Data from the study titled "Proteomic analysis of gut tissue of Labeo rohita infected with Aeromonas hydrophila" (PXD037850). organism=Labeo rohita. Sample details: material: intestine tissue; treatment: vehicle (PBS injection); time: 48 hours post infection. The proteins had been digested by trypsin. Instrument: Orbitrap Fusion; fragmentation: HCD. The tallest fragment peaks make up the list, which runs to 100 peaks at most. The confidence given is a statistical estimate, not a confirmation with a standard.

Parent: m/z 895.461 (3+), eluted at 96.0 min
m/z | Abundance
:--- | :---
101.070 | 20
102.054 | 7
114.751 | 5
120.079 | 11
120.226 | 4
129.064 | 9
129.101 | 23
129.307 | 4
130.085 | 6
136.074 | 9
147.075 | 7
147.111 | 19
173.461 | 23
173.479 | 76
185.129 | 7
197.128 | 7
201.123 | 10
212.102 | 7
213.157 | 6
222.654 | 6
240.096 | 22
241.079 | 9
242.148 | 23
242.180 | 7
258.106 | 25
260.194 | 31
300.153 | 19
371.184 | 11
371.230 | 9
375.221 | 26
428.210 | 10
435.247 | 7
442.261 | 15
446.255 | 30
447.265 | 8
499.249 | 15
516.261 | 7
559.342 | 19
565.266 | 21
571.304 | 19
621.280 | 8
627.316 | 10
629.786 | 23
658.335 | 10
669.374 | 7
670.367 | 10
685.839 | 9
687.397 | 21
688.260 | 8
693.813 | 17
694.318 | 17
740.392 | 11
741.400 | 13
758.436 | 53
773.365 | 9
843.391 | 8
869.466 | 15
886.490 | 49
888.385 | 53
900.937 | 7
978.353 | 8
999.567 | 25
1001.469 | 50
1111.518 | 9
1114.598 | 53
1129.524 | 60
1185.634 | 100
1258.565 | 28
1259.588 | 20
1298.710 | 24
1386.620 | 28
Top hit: KLEAESN[Deamidated]DLQEQIADLQAQIADLK (0.98)
Modifications: deamidation on N7
Theoretical neutral mass: 2683.3552 Da
Matched intensity: 77%
Bond coverage: 22 of 23
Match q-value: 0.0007
Protein match: Myosin-11-like isoform X1 (ROHU_015601, A0A498NNZ3)
Protein positions: 935-958
Taxon: Labeo rohita
Residues whose order the peaks leave open: K1-L2
Ion assignments:
101.070	imm Q
102.054	imm E
129.101	y1-H2O
130.085	y1-NH3
147.111	y1
240.096	int. QE-H2O
242.148	int. LQ
242.180	b2
258.106	int. QE
260.194	y2
300.153	int. IAD
371.230	b3
375.221	y3
428.210	int. QIAD
442.261	b4
446.255	y4
499.249	int. LQEQ
559.342	y5
565.266	b10(2+)
571.304	b5
621.280	b11-NH3(2+)
629.786	b11(2+)
658.335	b6
670.367	y6-NH3
687.397	y6
693.813	b12(2+)
694.318	b12(2+) 13C
741.400	y7-NH3
758.436	y7
773.365	b7
843.391	b15(2+)
869.466	y8-NH3
886.490	y8
888.385	b8
999.567	y9
1001.469	b9
1111.518	b10-H2O
1114.598	y10
1129.524	b10
1185.634	y11
1258.565	b11
1298.710	y12
1386.620	b12